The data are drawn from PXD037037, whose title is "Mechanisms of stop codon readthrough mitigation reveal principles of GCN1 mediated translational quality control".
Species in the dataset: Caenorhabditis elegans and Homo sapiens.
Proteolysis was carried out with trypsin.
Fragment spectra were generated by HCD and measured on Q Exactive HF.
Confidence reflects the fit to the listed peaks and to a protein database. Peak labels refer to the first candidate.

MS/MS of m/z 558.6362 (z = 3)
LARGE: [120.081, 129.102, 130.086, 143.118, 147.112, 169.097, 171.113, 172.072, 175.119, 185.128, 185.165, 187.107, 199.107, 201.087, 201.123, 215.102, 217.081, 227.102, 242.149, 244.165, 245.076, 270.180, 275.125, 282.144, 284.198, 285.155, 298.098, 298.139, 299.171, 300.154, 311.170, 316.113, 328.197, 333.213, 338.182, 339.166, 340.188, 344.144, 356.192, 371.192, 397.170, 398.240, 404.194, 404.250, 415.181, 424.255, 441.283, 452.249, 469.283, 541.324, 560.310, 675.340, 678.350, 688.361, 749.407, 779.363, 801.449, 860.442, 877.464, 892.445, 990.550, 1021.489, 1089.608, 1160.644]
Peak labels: b2 = 215.102; a2 = 187.107; internal DEA = 316.113; y1 = 147.112; y8 = 990.550; y1-H2O = 129.102; b4 = 415.181; b3 = 344.144; internal AVA = 242.149; y6 = 749.407; y1-NH3 = 130.086; y10 = 1160.644; y7 = 877.464; y2 = 333.213; y7-NH3 = 860.442; internal EAV = 300.154; internal EAVA = 371.192; internal EAV-H2O = 282.144; internal VAV = 270.180; y9 = 1089.608; y3 = 404.250; b4-H2O = 397.170; internal AVL = 284.198
Peptide matches:
#1 VDEAVAVLQAHHAK[Carboxymethyl]K [0.75]